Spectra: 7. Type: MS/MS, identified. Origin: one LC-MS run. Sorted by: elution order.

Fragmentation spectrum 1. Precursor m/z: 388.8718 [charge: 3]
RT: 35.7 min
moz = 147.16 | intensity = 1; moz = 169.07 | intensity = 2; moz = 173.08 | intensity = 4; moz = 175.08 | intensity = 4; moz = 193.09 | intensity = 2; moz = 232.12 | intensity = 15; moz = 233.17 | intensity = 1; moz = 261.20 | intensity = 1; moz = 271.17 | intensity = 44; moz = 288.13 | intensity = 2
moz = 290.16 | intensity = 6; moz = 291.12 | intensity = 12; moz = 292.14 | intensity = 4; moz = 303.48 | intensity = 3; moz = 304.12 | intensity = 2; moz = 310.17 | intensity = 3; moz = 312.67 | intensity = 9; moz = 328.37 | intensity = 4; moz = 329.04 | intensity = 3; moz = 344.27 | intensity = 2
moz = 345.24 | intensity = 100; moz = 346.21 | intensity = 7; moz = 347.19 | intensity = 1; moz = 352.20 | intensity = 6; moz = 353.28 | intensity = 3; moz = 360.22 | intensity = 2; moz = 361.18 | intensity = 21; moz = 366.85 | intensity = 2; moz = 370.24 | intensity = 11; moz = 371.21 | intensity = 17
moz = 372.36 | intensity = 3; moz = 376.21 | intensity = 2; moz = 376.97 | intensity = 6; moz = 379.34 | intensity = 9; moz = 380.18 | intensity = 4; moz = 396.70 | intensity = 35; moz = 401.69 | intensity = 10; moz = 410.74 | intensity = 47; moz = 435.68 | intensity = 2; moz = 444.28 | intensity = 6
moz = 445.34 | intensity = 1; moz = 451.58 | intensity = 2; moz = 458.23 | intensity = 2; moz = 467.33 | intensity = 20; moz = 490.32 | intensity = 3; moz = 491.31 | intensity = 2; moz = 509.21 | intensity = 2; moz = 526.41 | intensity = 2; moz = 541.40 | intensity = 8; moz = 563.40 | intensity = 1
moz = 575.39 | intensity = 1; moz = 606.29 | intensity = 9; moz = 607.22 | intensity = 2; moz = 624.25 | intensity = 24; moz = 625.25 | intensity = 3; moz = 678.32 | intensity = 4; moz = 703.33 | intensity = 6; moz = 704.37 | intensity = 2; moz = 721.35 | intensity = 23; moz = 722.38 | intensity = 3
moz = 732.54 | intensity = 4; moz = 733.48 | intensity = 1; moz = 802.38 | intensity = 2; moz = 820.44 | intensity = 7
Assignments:
- y1+ +R, 175.08
- y2+ +G, 232.12
- y3+ +I, 345.24
- y4+ +V, 444.28
- y5+ +P, 541.40
- y5++, 271.17
- b5+, 624.25
- b5++, 312.67
- b6+ +P, 721.35
- b6++, 361.18
- b7+ +V, 820.44
- b7++, 410.74
- b8++ +I, 467.33
- b5-H2O+, 606.29
- b6-H2O+, 703.33
- b6-H2O++, 352.20
- b7-H2O+, 802.38
- b7-H2O++, 401.69
- b8-H2O++, 458.23
- y4+ iso1, 445.34
- b5-H2O+ iso1, 607.22
- b5+ iso1, 625.25
- b6-H2O+ iso1, 704.37
- b6+ iso1, 722.38
Call: EHELDPVIGR
Probability correct: 99%
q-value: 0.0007

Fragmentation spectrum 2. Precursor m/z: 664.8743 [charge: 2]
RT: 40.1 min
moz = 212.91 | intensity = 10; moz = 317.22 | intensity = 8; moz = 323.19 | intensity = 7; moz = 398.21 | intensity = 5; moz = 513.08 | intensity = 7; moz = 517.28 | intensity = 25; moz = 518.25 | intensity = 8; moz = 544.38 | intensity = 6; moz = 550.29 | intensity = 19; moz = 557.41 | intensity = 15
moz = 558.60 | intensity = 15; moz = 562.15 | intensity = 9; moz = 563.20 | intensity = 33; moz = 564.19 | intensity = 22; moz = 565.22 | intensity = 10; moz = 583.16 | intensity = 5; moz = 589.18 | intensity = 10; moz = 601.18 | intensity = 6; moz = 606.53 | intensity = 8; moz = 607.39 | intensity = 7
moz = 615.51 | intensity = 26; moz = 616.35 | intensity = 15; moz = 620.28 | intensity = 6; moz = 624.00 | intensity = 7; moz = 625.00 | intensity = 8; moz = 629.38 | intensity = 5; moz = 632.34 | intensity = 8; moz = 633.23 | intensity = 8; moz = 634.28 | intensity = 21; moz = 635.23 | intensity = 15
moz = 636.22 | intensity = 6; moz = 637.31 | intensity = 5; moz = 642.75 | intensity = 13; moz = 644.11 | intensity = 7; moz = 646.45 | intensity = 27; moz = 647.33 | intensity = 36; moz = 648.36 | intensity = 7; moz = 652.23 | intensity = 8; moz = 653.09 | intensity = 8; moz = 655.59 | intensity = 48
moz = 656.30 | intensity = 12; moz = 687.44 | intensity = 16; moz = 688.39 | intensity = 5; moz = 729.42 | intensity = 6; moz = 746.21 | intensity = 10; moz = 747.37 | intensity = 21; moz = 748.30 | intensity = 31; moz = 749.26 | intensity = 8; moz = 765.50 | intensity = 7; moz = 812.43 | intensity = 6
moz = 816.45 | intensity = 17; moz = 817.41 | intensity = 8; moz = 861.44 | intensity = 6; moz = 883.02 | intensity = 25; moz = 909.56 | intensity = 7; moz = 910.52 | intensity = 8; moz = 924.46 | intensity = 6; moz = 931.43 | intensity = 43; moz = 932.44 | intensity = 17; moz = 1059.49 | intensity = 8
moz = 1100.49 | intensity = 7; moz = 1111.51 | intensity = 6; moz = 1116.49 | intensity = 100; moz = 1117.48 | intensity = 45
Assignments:
- y3+ +VAK, 317.22
- y5+ +TV, 517.28
- y6+ +V, 616.35
- y7+ +A, 687.44
- y8+ +E, 816.45
- y9+ +D, 931.43
- y10+ +Q, 1059.49
- y11+ +G, 1116.49
- y12++ +I, 615.51
- b5+, 513.08
- b8+ +EAV, 812.43
- b11+ +TVV, 1111.51
- precursor-H2O++, 655.59
- y5+ iso1, 518.25
- y7+ iso1, 688.39
- y8+ iso1, 817.41
- y9+ iso1, 932.44
- y11+ iso1, 1117.48
Call: VIGQDEAVTVVAK
Probability correct: 99%
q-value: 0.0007

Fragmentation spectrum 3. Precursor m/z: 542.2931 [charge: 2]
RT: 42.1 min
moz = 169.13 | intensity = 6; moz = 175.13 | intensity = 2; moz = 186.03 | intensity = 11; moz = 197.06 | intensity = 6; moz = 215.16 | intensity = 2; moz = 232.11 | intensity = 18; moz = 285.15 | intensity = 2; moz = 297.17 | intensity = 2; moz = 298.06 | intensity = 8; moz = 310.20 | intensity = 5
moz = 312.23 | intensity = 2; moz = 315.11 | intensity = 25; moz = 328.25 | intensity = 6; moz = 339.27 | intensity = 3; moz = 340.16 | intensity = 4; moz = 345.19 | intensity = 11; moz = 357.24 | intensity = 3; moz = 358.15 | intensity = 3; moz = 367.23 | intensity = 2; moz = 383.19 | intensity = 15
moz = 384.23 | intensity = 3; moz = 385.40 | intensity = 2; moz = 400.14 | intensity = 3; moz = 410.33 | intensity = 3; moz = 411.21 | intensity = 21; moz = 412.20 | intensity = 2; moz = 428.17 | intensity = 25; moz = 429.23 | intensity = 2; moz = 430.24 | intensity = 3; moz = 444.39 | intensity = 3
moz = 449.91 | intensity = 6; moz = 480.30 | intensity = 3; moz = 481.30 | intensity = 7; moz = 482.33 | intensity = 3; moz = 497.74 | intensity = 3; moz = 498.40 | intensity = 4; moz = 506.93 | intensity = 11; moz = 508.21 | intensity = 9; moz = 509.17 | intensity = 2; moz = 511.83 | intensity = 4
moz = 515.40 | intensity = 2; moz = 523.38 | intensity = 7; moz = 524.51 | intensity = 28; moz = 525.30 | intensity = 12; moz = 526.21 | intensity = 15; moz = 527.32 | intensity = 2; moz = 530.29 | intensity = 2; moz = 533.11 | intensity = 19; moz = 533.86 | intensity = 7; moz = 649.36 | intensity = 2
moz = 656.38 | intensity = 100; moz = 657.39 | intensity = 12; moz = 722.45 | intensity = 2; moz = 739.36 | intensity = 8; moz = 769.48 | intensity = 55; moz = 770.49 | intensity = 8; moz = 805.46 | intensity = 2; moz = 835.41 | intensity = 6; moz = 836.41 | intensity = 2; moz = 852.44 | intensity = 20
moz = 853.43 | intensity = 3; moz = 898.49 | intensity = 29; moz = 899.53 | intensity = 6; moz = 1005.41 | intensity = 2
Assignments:
- y1+ +R, 175.13
- y2+ +G, 232.11
- y3+ +I, 345.19
- y4+ +V, 444.39
- y6+ +DP, 656.38
- y7+ +L, 769.48
- y8+ +E, 898.49
- y8++, 449.91
- y9++ +N, 506.93
- b2+ +AN, 186.03
- b3+ +E, 315.11
- b4+ +L, 428.17
- b7+ +DPV, 739.36
- b8+ +I, 852.44
- y3-NH3+, 328.25
- y5-H2O+, 523.38
- b2-NH3+, 169.13
- b3-NH3+, 298.06
- b4-H2O+, 410.33
- b4-NH3+, 411.21
- b5-NH3+, 526.21
- b8-NH3+, 835.41
- a4+, 400.14
- precursor-H2O++, 533.11
- b4-NH3+ iso1, 412.20
- b4+ iso1, 429.23
- b5-NH3+ iso1, 527.32
- y6+ iso1, 657.39
- y7+ iso1, 770.49
- b8-NH3+ iso1, 836.41
- b8+ iso1, 853.43
- y8+ iso1, 899.53
Call: ANELDPVIGR
Probability correct: 99%
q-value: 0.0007

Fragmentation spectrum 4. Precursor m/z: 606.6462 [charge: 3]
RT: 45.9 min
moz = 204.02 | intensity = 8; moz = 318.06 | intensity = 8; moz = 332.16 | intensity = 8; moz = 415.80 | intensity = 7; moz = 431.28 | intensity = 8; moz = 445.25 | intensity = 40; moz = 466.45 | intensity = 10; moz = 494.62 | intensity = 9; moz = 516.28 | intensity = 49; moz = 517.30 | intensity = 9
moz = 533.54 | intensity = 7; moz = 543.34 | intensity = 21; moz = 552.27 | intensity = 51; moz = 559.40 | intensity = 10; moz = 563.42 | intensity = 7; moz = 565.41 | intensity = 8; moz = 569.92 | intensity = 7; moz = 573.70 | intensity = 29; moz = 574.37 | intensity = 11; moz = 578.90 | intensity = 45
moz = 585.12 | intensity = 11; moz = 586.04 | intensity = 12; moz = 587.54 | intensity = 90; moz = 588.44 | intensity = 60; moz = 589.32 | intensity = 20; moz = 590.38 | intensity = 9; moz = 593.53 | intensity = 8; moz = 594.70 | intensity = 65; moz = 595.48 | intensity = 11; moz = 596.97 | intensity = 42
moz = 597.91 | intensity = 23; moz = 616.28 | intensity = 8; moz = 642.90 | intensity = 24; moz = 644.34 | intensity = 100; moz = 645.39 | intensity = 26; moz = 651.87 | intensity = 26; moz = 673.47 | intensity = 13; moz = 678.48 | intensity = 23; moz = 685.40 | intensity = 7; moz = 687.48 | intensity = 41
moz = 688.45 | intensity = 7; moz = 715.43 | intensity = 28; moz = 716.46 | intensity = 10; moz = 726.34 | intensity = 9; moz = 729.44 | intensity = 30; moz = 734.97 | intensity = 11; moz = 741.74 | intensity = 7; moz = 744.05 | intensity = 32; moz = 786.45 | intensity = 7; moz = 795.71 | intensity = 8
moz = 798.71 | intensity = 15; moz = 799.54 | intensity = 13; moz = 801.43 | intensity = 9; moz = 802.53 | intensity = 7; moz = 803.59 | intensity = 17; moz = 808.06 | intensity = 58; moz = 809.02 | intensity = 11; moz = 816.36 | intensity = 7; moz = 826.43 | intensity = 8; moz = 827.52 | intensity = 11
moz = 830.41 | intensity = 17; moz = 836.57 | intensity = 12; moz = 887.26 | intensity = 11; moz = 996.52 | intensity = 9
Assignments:
- y2+ +GK, 204.02
- y3+ +Q, 332.16
- y4+ +L, 445.25
- y5+ +A, 516.28
- y7+ +GA, 644.34
- y8+ +A, 715.43
- y9+ +D, 830.41
- y9++, 415.80
- y10++ +T, 466.45
- b3+ +SDD, 318.06
- b4+ +I, 431.28
- b5+ +K, 559.40
- b7+ +GL, 729.44
- b8+ +S, 816.36
- b11++ +ATD, 552.27
- b14++ +AGA, 651.87
- b15++ +A, 687.48
- b16++ +L, 744.05
- b17++ +Q, 808.06
- b18++ +G, 836.57
- y15-H2O++, 685.40
- b11-H2O++, 543.34
- b12-H2O++, 578.90
- b14-H2O++, 642.90
- b15-H2O++, 678.48
- b16-H2O++, 734.97
- b18-H2O++, 827.52
- b12++ or y6+, 587.54
- y5+ iso1, 517.30
- y7+ iso1, 645.39
- y8+ iso1, 716.46
Call: SDDIKGLSATDAGAALQGK
Probability correct: 99%
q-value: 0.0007

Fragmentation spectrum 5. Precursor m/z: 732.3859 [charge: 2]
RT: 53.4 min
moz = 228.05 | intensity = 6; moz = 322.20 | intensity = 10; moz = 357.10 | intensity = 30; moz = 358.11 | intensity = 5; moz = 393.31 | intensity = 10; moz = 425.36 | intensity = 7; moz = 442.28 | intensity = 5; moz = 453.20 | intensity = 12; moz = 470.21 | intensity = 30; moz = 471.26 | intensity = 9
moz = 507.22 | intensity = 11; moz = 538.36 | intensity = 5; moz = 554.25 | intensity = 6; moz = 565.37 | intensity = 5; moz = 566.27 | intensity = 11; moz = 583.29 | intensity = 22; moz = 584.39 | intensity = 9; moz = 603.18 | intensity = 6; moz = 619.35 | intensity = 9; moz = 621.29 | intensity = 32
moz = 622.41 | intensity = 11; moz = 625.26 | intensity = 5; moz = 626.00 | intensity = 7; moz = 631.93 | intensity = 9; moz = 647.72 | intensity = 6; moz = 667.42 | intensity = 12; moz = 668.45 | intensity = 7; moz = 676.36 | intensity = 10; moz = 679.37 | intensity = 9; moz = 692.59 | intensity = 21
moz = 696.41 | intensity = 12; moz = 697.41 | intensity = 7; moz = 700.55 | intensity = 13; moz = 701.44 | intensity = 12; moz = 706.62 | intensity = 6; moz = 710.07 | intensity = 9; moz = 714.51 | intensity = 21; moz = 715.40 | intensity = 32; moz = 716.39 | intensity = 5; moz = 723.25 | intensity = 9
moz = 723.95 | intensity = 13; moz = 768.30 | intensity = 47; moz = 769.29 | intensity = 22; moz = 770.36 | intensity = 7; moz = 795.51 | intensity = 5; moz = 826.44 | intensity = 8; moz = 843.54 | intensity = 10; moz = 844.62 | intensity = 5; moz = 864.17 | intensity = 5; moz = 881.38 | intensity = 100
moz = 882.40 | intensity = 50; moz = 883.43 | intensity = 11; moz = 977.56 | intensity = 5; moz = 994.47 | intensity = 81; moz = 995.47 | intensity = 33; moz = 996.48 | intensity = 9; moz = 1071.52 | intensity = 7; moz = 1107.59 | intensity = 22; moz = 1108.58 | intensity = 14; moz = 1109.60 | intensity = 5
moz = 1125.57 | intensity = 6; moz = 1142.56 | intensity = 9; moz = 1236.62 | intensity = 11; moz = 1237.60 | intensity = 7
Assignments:
- y2+ +FR, 322.20
- y3+ +A, 393.31
- y4+ +N, 507.22
- y5+ +N, 621.29
- y6+ +M[Oxidation], 768.30
- y7+ +L, 881.38
- y8+ +I, 994.47
- y9+ +I, 1107.59
- y9++, 554.25
- y10+ +E, 1236.62
- b2+ +LN, 228.05
- b3+ +E, 357.10
- b4+ +I, 470.21
- b5+ +I, 583.29
- b6+ +L, 696.41
- b7+ +M[Oxidation], 843.54
- b9+ +NN, 1071.52
- b10+ +A, 1142.56
- y5-H2O+, 603.18
- y8-NH3+, 977.56
- b4-NH3+, 453.20
- b5-H2O+, 565.37
- b5-NH3+, 566.27
- b6-NH3+, 679.37
- b7-NH3+, 826.44
- b10-NH3+, 1125.57
- a4+, 442.28
- precursor-H2O++, 723.25
- b3+ iso1, 358.11
- b4+ iso1, 471.26
- b5+ iso1, 584.39
- y5+ iso1, 622.41
- b6+ iso1, 697.41
- y6+ iso1, 769.29
- b7+ iso1, 844.62
- y7+ iso1, 882.40
- y8+ iso1, 995.47
- y9+ iso1, 1108.58
- y10+ iso1, 1237.60
Call: LNEIILM[Oxidation]NNAFR
Probability correct: 99%
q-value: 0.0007

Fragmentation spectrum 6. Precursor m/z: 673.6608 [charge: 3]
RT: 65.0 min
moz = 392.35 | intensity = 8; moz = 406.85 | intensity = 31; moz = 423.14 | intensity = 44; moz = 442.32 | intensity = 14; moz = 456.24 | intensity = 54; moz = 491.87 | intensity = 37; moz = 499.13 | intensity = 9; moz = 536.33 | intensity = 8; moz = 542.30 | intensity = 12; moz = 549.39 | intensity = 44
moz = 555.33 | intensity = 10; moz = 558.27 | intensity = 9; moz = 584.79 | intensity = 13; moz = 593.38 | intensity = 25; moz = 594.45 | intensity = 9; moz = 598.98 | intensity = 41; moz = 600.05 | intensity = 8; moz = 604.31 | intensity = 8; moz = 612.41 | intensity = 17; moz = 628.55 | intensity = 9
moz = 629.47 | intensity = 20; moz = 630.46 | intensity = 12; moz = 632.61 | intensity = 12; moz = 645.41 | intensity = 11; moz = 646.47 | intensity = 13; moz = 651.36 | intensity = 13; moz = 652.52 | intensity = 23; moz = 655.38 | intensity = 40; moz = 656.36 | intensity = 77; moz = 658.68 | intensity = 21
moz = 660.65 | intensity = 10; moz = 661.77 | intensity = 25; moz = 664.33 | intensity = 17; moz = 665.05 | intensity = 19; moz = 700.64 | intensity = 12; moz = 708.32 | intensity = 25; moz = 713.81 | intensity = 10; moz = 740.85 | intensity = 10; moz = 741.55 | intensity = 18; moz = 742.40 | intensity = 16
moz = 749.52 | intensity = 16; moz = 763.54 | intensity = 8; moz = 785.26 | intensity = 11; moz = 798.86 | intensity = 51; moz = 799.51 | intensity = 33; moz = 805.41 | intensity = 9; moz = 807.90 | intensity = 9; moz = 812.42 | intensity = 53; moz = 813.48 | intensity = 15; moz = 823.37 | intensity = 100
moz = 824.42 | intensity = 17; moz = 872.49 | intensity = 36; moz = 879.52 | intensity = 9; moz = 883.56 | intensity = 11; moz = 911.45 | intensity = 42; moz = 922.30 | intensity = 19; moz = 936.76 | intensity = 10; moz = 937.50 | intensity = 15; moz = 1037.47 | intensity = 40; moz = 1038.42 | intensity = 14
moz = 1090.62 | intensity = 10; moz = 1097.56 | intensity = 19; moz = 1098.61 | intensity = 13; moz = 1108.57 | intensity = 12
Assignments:
- y3+ +M[Oxidation]EK, 423.14
- y4+ +I, 536.33
- y5+ +G, 593.38
- y6+ +D, 708.32
- y7+ +D, 823.37
- y8+ +V, 922.30
- y9+ +D, 1037.47
- y10+ +A, 1108.57
- y11++ +V, 604.31
- b5+, 612.41
- b7+ +EA, 812.42
- b7++, 406.85
- b8+ +V, 911.45
- b8++, 456.24
- b9++ +A, 491.87
- b10+ +D, 1097.56
- b10++, 549.39
- b11++ +V, 598.98
- b12++ +D, 656.36
- b13++ +D, 713.81
- b15++ +GI, 798.86
- b16++ +M[Oxidation], 872.49
- y5+ iso1, 594.45
- b7+ iso1, 813.48
- y7+ iso1, 824.42
- y9+ iso1, 1038.42
- b10+ iso1, 1098.61
Call: RNDLIEAVADVDDGIM[Oxidation]EK
Probability correct: 99%
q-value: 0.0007

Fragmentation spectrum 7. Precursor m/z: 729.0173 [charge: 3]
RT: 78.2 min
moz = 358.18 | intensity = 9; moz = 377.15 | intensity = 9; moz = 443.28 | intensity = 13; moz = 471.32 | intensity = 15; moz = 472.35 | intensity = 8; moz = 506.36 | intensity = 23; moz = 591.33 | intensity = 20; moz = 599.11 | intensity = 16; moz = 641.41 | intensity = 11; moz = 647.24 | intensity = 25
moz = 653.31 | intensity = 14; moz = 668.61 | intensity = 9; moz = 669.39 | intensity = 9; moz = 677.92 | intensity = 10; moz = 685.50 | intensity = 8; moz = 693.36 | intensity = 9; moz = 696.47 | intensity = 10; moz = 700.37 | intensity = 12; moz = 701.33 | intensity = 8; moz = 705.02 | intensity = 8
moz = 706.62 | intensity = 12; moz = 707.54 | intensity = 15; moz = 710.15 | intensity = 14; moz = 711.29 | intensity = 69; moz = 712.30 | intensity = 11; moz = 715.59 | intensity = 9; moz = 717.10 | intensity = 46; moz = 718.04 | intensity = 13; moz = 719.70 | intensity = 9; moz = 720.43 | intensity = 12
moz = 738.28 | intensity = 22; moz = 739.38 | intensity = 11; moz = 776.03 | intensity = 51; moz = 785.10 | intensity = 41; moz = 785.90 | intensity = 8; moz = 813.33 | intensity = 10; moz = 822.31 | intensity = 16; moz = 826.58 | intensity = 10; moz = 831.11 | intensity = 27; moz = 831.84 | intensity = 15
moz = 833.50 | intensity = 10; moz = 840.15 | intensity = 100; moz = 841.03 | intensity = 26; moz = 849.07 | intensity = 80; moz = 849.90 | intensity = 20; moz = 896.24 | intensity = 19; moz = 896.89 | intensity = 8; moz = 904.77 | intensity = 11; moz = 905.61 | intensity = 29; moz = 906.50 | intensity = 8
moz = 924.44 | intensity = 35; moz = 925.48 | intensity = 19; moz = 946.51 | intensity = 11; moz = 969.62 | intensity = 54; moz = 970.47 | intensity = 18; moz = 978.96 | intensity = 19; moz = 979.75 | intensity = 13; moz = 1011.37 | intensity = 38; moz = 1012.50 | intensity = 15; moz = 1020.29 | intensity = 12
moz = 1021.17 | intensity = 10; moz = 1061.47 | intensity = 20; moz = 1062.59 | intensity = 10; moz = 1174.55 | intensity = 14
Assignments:
- y3+ +ETK, 377.15
- y5+ +DV, 591.33
- y6+ +M[Oxidation], 738.28
- y7+ +W, 924.44
- y8+ +S, 1011.37
- y8++, 506.36
- y11++ +DDL, 677.92
- y13++ +TL, 785.10
- y14++ +Q, 849.07
- y15++ +I, 905.61
- y16++ +F, 978.96
- b8+, 946.51
- b9+ +D, 1061.47
- b10+ +L, 1174.55
- b16++, 969.62
- y13-H2O++, 776.03
- b3-H2O+, 358.18
- b6-H2O+, 700.37
- y6+ iso1, 739.38
- y7+ iso1, 925.48
- y8+ iso1, 1012.50
- b9+ iso1, 1062.59
Call: EVFIQTLDDLSWM[Oxidation]DVETK
Probability correct: 99%
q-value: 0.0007

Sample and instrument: Proteins were digested with trypsin. The peptide ions were fragmented by CID; the mass spectrometer was LTQ Orbitrap Velos. Fragments were measured at unit resolution, so match them within 0.5 m/z.